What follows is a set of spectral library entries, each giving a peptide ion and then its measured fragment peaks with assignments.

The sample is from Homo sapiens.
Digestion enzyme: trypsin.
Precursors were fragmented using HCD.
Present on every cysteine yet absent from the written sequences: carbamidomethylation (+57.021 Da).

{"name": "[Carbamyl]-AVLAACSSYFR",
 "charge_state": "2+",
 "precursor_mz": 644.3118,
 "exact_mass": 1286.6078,
 "peaks": [[101.071, 13], [110.072, 29], [115.051, 12, "b1"], [120.081, 16, "imm. F"], [129.102, 15], [136.076, 19, "imm. Y"], [143.118, 9], [147.113, 25], [157.134, 9], [171.113, 12], [175.119, 13, "y1"], [186.124, 11, "a2"], [214.118, 100, "b2"], [242.149, 13], [284.197, 14, "int. VLA"], [299.207, 8, "a3"], [322.187, 9, "y2"], [327.203, 65, "b3"], [398.240, 40, "b4"], [412.254, 10], [423.224, 17], [469.275, 8, "b5"], [494.758, 20], [503.762, 9], [514.798, 24], [560.308, 8], [622.359, 8], [651.333, 11], [659.314, 17, "y5"], [779.394, 29], [819.345, 42, "y6"], [845.474, 11], [878.462, 53], [890.381, 77, "y7"], [891.528, 12], [961.418, 76, "y8"], [989.481, 15], [1006.522, 43], [1074.507, 24, "y9"], [1176.617, 15]]}
Assignment confidence: 99%

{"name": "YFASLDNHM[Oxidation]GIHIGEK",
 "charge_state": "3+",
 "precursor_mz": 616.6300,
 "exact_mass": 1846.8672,
 "peaks": [[120.075, 3], [120.082, 29, "imm. F"], [129.053, 5], [136.076, 92, "imm. Y"], [138.288, 3], [140.592, 3], [147.114, 4, "y1"], [283.145, 100, "a2"], [294.952, 10], [311.140, 22, "b2"], [315.044, 5], [333.178, 25, "y3"], [446.261, 6, "y4"], [450.444, 10], [450.503, 6], [503.016, 5], [517.804, 27], [531.275, 7], [535.817, 6], [583.322, 6, "y5"], [601.797, 7], [732.348, 5], [733.860, 23, "y13 2+"], [737.374, 42, "y14-CH4SO 2+"], [760.369, 11, "y14-H2O 2+"], [769.375, 75, "y14 2+"], [810.895, 6], [811.413, 10], [842.906, 21, "y15 2+"], [900.455, 6, "y8"], [1098.073, 6], [1268.554, 7], [1616.115, 7]]}
Assignment confidence: 99%

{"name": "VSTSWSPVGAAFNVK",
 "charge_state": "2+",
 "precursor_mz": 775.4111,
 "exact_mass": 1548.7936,
 "peaks": [[104.054, 7], [120.082, 9, "imm. F"], [130.067, 11], [136.077, 11], [147.114, 9, "y1"], [159.093, 24, "imm. W"], [169.135, 7], [172.957, 10], [187.109, 11, "b2"], [246.994, 29], [260.110, 12], [270.148, 13, "b3-H2O"], [274.120, 12, "int. SW"], [328.165, 8], [339.168, 9], [357.183, 8, "b4-H2O"], [444.196, 10], [446.174, 10], [451.761, 12, "y9 2+"], [453.849, 9], [467.281, 8], [471.857, 10], [507.295, 11, "y4"], [509.874, 15], [510.882, 18], [511.876, 10], [533.273, 4], [559.260, 13], [578.333, 11, "y5"], [706.393, 26, "y7"], [734.362, 13], [756.399, 8], [878.439, 67], [902.514, 100, "y9"], [933.552, 12], [989.544, 73, "y10"], [991.529, 30], [1104.599, 8], [1175.623, 20, "y11"], [1262.658, 10, "y12"]]}
Assignment confidence: 99%

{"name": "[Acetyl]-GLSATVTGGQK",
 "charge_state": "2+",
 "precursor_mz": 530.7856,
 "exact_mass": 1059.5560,
 "peaks": [[101.071, 6, "imm. Q"], [129.102, 21, "y1-H2O"], [130.086, 8, "y1-NH3"], [131.081, 15, "int. SA-CO"], [147.113, 12, "y1"], [159.076, 14, "int. SA"], [173.128, 15, "int. LS-CO"], [183.112, 14, "int. LS-H2O"], [185.128, 9, "a2"], [201.123, 15, "int. LS"], [213.123, 65, "b2"], [233.124, 7], [242.114, 10, "int. SAT-H2O"], [254.149, 8], [257.160, 6, "y2-H2O"], [258.144, 11, "y2-NH3"], [260.123, 7, "int. SAT"], [272.159, 10, "a3"], [275.170, 7, "y2"], [282.145, 100, "b3-H2O"], [300.155, 19, "b3"], [313.186, 3], [332.192, 17, "y3"], [336.690, 5, "y7-H2O 2+"], [344.156, 10, "int. TGGQ"], [353.181, 24, "b4-H2O"], [371.193, 3, "b4"], [389.214, 35, "y4"], [454.229, 18, "b5-H2O"], [472.250, 6], [490.261, 66, "y5"], [526.260, 3], [589.328, 29, "y6"], [672.365, 3], [673.357, 3, "y7-NH3"], [690.377, 64, "y7"], [743.389, 8], [761.412, 30, "y8"], [830.432, 12, "y9-H2O"], [848.446, 28, "y9"]]}
Assignment confidence: 99%

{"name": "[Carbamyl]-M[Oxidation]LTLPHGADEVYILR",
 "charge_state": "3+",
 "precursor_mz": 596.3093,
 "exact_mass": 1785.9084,
 "peaks": [[136.076, 40, "imm. Y"], [159.092, 24], [163.053, 11, "a1"], [175.118, 12, "y1"], [191.049, 90, "b1"], [235.119, 12, "int. PH"], [259.110, 36], [288.204, 25, "y2"], [299.061, 9], [304.132, 10, "b2"], [355.070, 11], [356.070, 40], [357.069, 52], [370.143, 37], [388.153, 31], [401.285, 24, "y3"], [455.229, 10], [497.318, 14], [540.292, 11], [564.352, 80, "y4"], [584.635, 10], [586.807, 78, "y10 2+"], [587.817, 10], [591.798, 60], [626.330, 50, "y11-H2O 2+"], [635.331, 100, "y11 2+"], [648.849, 9], [663.420, 13, "y5"], [691.874, 38, "y12 2+"], [742.400, 57, "y13 2+"], [759.966, 9], [760.088, 9], [792.463, 12, "y6"], [798.938, 48, "y14 2+"], [907.488, 23, "y7"], [1035.540, 32, "y9"], [1036.557, 25], [1107.475, 29], [1172.603, 12, "y10"], [1269.666, 12, "y11"]]}
Assignment confidence: 99%